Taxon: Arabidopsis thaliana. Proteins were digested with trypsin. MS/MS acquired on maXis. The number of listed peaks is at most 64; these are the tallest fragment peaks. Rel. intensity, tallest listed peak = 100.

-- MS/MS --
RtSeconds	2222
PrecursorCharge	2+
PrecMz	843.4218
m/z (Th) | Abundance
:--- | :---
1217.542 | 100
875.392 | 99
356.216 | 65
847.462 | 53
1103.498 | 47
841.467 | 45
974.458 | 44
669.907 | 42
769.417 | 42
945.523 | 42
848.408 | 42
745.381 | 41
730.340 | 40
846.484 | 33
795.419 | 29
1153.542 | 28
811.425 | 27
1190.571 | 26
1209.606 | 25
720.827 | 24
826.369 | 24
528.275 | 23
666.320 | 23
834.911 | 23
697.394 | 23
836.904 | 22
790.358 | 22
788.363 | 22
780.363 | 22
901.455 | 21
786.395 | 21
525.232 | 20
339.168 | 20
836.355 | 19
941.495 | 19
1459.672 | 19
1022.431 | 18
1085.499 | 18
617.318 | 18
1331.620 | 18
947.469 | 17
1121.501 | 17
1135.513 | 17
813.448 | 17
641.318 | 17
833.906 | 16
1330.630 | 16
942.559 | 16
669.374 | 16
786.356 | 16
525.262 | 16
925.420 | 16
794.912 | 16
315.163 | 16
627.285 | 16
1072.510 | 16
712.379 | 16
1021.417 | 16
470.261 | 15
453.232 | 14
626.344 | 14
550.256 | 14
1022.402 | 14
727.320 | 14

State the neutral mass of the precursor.
A neutral mass of 1684.829 Da follows from (m/z − 1.00728) × 2.

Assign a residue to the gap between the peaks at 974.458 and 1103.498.
The separation is 129.040, consistent with glutamate (E) at residue mass 129.043.

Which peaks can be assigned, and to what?
641.318 -> y5, 788.363 -> y6, 875.392 -> y7, 974.458 -> y8, 1103.498 -> y9, 1217.542 -> y10, 1330.630 -> y11, 1459.672 -> y12, 730.340 -> y12 2+, 356.216 -> b3, 712.379 -> b6, 1085.499 -> y9-H2O, 1153.542 -> y10-CH4SO, 811.425 -> precursor-CH4SO 2+, 834.911 -> precursor-NH3 2+, 470.261 -> internal-LELN

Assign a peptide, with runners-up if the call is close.
LLELNEVSM(ox)EDHIK (confidence 98%)